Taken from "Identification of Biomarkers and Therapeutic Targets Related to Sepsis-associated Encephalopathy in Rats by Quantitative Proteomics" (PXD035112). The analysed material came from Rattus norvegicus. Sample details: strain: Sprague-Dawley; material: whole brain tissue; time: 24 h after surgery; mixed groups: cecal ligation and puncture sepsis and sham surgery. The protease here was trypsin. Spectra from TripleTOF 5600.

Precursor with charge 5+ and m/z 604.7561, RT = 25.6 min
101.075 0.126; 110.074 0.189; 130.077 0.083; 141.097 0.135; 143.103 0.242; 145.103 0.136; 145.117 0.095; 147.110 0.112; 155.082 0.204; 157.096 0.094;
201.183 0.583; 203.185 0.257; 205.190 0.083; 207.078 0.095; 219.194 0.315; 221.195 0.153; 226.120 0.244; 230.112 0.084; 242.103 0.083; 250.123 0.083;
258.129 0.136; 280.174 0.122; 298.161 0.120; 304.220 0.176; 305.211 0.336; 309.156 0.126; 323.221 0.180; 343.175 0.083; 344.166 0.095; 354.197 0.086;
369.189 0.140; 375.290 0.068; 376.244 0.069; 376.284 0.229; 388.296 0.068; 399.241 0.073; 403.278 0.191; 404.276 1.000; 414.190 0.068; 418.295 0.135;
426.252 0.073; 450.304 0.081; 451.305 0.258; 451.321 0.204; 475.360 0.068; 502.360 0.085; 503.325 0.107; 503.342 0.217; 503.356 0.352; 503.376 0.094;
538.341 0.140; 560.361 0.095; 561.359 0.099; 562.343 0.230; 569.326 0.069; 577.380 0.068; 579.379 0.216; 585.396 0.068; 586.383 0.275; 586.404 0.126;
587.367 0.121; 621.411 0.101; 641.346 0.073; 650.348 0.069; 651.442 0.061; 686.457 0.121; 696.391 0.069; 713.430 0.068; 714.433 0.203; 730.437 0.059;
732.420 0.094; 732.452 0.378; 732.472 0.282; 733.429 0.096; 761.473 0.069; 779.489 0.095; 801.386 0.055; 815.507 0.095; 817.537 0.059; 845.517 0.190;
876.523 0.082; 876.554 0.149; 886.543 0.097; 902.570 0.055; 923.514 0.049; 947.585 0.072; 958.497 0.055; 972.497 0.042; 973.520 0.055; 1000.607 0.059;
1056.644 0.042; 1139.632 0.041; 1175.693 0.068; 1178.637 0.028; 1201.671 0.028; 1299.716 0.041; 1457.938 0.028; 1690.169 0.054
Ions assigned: 451.321 [y1 +K(itraq8)] | 579.379 [y2 +Q] | 779.489 [y4 +SL] | 876.554 [y5 +P] | 947.585 [y6 +A] | 1175.693 [y8 +VE] | 404.276 [b1 +(itraq8)-V] | 503.356 [b2 +V] | 732.452 [b4 +TQ] | 562.343 [y2-NH3] | 761.473 [y4-H2O] | 586.383 [b3-H2O] | 714.433 [b4-H2O] | 376.284 [a1] | 475.360 [a2] | 226.120 [internal-PGA] | 230.112 [internal-GAT] | 305.211 [tag ion]
Proposed peptide: (itraq8)-VVTQLPGATSPGK(itraq8)VEAPSLQK(itraq8)
ID confidence: probable
Monoisotopic mass: 3018.7845 Da
Explained intensity: 32%
Bonds covered: 9 of 20
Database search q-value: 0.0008
Organism: Rattus norvegicus
Order not fixed by the main ion series: T3-Q4, L5-K13, V14-E15, S18-L19